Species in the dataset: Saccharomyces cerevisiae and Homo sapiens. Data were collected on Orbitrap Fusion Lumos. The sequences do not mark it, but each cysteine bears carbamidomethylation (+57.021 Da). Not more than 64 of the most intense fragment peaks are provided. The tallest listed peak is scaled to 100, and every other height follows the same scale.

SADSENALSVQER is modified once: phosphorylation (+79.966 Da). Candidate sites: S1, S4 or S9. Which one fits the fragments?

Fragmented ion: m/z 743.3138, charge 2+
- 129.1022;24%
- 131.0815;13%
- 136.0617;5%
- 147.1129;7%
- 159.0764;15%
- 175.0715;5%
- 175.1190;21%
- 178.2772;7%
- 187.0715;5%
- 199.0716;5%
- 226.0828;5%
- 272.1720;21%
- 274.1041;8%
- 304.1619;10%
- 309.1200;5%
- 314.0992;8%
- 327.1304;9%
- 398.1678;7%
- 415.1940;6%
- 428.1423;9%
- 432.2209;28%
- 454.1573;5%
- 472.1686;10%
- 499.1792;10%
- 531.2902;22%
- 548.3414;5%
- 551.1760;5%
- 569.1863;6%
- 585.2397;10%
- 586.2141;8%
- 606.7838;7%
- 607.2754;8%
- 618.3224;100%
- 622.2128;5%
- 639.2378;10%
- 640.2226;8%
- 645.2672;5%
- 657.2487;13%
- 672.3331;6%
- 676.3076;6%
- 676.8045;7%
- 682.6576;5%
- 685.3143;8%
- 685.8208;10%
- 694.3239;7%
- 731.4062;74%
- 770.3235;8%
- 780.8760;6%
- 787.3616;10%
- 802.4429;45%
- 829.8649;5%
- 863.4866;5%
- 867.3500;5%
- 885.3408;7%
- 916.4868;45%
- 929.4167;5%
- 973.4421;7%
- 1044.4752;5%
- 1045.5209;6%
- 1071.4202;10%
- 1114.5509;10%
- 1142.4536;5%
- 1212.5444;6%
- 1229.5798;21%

The position is S4, as in SADS[+79.9663]ENALSVQER. What is seen for b2 at 159.0764 and b3 at 274.1041 fits S4 and does not fit S1. Checked against y5 at 618.3224, y6 at 731.4062 and y7 at 802.4429: S4 fits, no fit for S9.

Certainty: very high
Annotation:
175.1190  y1
304.1619  y2
432.2209  y3
531.2902  y4
618.3224  y5
731.4062  y6
802.4429  y7
916.4868  y8
1045.5209  y9
159.0764  b2
274.1041  b3
415.1940  y3-NH3
1114.5509  y10-H3PO4
1229.5798  y11-H3PO4
472.1686  b5-H3PO4
586.2141  b6-H3PO4
657.2487  b7-H3PO4
131.0815  a2
694.3239  parent-H3PO4++
187.0715  AD internal